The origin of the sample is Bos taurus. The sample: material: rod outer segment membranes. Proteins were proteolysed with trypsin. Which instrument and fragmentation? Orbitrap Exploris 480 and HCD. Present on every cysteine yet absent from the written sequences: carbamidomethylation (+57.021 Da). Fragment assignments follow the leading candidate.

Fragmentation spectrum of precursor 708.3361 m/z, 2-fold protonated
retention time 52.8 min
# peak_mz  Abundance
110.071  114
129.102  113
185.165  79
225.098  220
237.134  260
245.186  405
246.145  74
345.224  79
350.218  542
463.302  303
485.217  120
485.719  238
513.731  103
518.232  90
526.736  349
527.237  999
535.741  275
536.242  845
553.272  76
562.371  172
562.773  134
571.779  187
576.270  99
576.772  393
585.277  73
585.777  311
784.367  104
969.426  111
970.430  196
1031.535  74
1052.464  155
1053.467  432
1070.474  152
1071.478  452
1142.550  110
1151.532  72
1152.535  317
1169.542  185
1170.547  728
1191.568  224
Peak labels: y3 (345.224), y9 (1031.535), y10 (1191.568), b2 (225.098), imm(H) (110.071)
Suggested sequence: SHCELITDDGIR
Match confidence: unlikely, 25%
Alternatives: other (likely, 75%)
Measured neutral mass: 1414.658 Da